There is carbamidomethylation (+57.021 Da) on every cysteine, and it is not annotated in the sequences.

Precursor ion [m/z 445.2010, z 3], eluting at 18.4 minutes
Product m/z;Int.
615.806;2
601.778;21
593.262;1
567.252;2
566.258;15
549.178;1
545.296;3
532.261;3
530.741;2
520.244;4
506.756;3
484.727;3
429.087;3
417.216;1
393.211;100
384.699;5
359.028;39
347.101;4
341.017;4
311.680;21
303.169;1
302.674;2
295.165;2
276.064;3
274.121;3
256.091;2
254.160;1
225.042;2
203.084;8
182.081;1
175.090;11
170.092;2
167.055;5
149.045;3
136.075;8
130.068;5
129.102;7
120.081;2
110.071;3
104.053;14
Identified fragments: 104.05 [imm(M)], 110.07 [imm(H)], 136.08 [imm(Y)], 175.09 [a(2)+], 182.08 [y(1)+], 203.08 [b(2)+], 254.16 [internal PR], 274.12 [b(3)+], 276.06 [internal CD], 347.10 [internal ACD], 384.70 [y(6)-NH3++], 393.21 [y(6)++], 530.74 [y(8)++], 532.26 [y(4)+], 549.18 [b(5)+], 566.26 [y(9)++], 593.26 [y(10)-NH3++], 601.78 [y(10)++]
Top candidate: MAACDPRHGRY
Est. probability: 99%
Next best: -
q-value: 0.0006
Neutral mass: 1332.581 Da
Order not fixed by the main ion series: C4-D5, P6-R7, H8-R10

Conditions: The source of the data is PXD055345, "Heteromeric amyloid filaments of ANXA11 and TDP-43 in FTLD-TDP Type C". The biological material was derived from Homo sapiens. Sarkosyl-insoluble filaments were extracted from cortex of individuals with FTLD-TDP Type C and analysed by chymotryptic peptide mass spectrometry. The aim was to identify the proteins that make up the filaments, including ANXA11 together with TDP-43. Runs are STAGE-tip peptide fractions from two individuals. The peptides result from digestion with chymotrypsin. Setup: Q Exactive Plus, HCD.